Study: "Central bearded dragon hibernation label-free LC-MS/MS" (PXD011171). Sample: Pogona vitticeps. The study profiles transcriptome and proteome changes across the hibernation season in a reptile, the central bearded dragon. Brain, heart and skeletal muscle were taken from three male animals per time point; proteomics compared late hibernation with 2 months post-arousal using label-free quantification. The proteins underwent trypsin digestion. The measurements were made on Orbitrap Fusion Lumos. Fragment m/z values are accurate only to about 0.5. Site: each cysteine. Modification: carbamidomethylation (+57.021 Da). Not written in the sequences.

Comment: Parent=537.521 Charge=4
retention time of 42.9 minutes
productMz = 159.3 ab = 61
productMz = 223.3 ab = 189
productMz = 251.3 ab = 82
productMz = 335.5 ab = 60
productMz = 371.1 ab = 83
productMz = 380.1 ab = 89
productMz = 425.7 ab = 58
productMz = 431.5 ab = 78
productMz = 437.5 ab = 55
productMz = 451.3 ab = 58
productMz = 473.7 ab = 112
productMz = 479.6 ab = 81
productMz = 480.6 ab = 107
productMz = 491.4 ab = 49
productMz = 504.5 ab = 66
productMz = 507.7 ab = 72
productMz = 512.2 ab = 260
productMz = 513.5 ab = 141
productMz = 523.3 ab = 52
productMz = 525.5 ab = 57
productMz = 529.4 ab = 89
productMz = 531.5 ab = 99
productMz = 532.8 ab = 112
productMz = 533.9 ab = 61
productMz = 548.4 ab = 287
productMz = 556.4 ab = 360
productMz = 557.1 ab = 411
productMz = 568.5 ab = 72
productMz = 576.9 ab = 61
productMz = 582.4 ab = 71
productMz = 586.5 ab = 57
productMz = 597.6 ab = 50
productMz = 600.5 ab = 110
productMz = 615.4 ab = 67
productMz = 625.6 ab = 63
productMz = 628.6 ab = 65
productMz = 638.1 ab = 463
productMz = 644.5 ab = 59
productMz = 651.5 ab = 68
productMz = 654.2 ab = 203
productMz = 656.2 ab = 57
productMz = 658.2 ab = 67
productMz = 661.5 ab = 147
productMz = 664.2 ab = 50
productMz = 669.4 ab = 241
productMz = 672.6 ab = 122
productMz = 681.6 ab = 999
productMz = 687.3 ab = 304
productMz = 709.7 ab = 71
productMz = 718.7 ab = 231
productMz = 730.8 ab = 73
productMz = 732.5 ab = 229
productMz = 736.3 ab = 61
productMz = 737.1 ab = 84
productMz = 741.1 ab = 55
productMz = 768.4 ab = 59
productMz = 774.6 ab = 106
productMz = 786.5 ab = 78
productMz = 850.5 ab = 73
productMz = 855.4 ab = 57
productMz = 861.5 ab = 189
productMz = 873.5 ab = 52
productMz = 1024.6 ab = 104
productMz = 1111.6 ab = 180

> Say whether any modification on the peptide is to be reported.
No reportable modification.

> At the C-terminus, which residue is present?
Arginine, R.

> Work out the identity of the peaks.
681.6 → y12(2+)
638.1 → y11(2+)
556.4 → y10(2+)
687.3 → b7
548.4 → y5
669.4 → b7-H2O
732.5 → y7
861.5 → y8
1111.6 → y10
661.5 → y6
672.6 → y12-H2O(2+)
600.5 → b6
774.6 → y14(2+)
1024.6 → y9
786.5 → b8
431.5 → y8(2+)
582.4 → b6-H2O
159.3 → b2
768.4 → b8-H2O
855.4 → b9-H2O
873.5 → b9
491.4 → y4

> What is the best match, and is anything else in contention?
ASKSPESVSYSYEAIGKTSR (secure)

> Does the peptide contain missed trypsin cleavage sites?
Cleavage was missed after K3 and K17, for a total of 2.

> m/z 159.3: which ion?
The peak at m/z 159.3 comes from b2, that is, the first 2 residues (AS), charge 1+.

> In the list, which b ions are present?
b2, b6, b7, b8 and b9.